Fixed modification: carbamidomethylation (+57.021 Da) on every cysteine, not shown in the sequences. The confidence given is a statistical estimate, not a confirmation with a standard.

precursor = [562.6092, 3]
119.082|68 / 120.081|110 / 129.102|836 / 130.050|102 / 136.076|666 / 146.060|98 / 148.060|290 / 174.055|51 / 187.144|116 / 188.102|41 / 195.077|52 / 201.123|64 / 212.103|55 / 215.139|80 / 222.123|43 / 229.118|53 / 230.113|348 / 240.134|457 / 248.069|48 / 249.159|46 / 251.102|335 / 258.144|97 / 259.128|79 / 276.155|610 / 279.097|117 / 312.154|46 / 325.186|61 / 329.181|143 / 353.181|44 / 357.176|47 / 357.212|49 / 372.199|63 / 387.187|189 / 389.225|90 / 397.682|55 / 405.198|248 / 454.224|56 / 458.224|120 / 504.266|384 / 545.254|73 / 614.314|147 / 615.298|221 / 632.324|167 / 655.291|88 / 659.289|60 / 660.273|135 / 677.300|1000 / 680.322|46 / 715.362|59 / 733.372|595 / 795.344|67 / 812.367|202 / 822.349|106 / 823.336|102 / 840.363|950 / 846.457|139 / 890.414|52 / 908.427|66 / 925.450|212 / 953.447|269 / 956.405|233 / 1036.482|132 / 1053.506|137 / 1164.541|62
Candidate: NTRW[Trp->Kynurenin]DYLTQVEKE
Match confidence: good, 90%
Molecular formula: C73H112N20O26 | Mass error: +0.1 ppm | Protein match: Calcyclin-binding protein (CACYBP, Q9HB71) | Protein's organism: Homo sapiens | Precursor neutral mass: 1684.806 Da | Residues the ladder does not order: N1-R3, W4-D5
Peak labels: b(5) at 677.300; b(6) at 840.363; imm Y at 136.076; y(2) at 276.155; y(6) at 733.372; y(4) at 504.266; internal TQ at 230.113; internal DY-CO at 251.102; y(1) at 148.060; b(7) at 953.447; y(3) at 405.198; y(5)-NH3 at 615.298; a(7) at 925.450; a(6) at 812.367; y(3)-H2O at 387.187; y(5) at 632.324; y(5)-H2O at 614.314; internal TQV at 329.181; y(7) at 846.457; b(5)-NH3 at 660.273; b(8)-H2O at 1036.482; internal TQVE at 458.224; internal DY at 279.097; internal LT-CO at 187.144; b(6)-H2O at 822.349; y(1)-H2O at 130.050; b(6)-NH3 at 823.336; y(2)-H2O at 258.144; internal LT at 215.139; y(2)-NH3 at 259.128; internal VE-CO at 201.123; b(3) at 372.199; b(9)-H2O at 1164.541; b(5)-H2O at 659.289; y(6)-H2O at 715.362; internal TQ-H2O at 212.103; internal VE at 229.118; internal VEK at 357.212; internal QVE at 357.176; a(2) at 188.102

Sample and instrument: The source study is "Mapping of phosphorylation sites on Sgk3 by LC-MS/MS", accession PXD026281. Species: Homo sapiens. The study maps phosphorylation sites on recombinant human Sgk3 kinase purified from two expression hosts, insect Sf9 cells and human HEK 293T cells, to check stimulation loop, turn motif and hydrophobic motif phosphorylation. Each purified protein was digested with GluC and analysed by LC-MS/MS. Digestion: Glu-C. Mass spectrometer: Q Exactive. Where isotope peaks gave a fragment's charge, it was converted to its singly charged m/z.